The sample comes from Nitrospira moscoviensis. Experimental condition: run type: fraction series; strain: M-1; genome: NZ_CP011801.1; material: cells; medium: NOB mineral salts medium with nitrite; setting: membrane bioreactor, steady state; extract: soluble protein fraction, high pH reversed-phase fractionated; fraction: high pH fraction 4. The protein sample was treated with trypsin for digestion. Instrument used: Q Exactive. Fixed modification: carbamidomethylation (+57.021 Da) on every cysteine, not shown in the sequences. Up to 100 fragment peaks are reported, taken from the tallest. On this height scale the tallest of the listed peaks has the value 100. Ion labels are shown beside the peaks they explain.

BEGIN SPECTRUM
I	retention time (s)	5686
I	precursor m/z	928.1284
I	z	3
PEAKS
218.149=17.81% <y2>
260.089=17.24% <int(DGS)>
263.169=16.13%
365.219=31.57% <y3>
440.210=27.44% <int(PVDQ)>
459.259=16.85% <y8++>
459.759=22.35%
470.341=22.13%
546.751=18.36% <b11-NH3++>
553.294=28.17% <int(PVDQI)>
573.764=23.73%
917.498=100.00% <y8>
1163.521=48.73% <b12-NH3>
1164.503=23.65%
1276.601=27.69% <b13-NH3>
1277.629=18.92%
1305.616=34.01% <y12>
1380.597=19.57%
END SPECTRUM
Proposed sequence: QQEDKPAGPASALLADGSEPVDQIFAK
Certainty: 60%
Lower-ranked matches: another sequence or form [40%]
Measured neutral mass: 2781.363 Da